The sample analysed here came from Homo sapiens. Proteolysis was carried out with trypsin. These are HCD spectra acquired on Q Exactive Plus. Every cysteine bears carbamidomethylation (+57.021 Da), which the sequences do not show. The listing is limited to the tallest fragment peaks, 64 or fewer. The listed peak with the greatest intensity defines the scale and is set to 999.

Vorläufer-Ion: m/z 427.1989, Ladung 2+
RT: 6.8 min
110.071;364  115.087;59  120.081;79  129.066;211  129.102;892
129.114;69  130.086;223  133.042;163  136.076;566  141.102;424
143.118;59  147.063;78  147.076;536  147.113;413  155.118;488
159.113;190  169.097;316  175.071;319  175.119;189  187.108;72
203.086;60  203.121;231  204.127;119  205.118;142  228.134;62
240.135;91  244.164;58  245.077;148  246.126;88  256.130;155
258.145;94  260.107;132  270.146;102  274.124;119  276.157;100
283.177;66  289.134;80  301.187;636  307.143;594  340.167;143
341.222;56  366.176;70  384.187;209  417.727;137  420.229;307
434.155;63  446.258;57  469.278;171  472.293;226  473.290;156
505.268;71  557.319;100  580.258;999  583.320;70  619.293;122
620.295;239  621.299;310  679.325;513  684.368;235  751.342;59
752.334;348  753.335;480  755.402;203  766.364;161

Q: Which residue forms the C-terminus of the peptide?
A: K, that is, lysine.

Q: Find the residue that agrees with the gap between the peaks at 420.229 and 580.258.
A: The residue matching the gap of 160.029 is cysteine (C) with carbamidomethylation, residue mass 160.031.

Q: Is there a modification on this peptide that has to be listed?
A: No, none to report.

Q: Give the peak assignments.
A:
129.102 → y1-H2O
130.086 → y1-NH3
133.042 → immonium C(cam)
147.076 → a2
147.113 → y1
175.071 → b2
256.130 → b3-H2O
289.134 → y2-H2O
307.143 → y2
340.167 → y5^2
420.229 → y3
434.155 → internal CIC
580.258 → y4
679.325 → y5
766.364 → y6

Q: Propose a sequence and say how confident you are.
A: SSVCICK (confidence 0.99)

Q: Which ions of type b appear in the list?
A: b2.

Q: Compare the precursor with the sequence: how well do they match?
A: Expected m/z 427.1990; deviation -0.1 ppm.

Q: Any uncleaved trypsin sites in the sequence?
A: Zero missed sites.

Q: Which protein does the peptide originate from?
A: Oxysterol-binding protein-related protein 6 (OSBPL6, Q9BZF3), residues 756 to 762.